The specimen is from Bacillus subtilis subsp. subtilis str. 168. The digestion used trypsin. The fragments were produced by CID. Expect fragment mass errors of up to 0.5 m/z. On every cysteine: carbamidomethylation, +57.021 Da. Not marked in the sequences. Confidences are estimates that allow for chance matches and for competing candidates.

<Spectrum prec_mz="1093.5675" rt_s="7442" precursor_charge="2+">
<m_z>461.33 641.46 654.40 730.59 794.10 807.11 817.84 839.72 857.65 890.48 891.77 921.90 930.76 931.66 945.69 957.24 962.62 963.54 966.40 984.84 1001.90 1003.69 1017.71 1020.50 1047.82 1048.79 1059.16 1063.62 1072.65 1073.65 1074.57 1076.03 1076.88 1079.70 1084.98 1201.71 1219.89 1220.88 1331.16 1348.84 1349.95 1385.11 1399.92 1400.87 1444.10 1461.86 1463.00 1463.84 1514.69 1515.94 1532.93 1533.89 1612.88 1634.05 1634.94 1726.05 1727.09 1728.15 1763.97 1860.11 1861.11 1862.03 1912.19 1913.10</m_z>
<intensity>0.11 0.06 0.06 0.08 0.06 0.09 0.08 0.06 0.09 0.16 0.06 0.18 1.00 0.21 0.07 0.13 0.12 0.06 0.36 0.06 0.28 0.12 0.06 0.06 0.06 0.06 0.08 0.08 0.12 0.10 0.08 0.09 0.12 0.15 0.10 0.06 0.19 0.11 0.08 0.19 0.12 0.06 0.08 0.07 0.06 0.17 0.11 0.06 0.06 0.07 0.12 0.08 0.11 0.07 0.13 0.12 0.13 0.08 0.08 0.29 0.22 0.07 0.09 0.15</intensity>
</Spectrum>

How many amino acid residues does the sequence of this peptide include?
Residue count: 19.

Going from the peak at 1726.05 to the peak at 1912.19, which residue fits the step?
The gap is 186.14, which matches tryptophan (W), residue mass 186.08.

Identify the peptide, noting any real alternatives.
ALAAPETALEESLCRIWQK (0.99)

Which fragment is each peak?
y3 (461.33); b7 (654.40); y5 (730.59); b15++ (807.11); y13++ (817.84); y6 (890.48); y15++ (930.76); y16++ (966.40); y17++ (1001.90); y7 (1003.69); y8-H2O (1072.65); precursor-H2O++ (1084.98); y9-H2O (1201.71); y9 (1219.89); y9 isotope (1220.88); y10 (1348.84); y10 isotope (1349.95); y11 (1461.86); y11 isotope (1463.00); y12-NH3 (1515.94); y12 (1532.93); y12 isotope (1533.89); b15 (1612.88); y13 (1634.05); b16 (1726.05); b16 isotope (1727.09); y15 (1860.11); y15 isotope (1861.11); b17 (1912.19); y16-H2O (1913.10)

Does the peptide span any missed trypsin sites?
Yes, 1: after R15.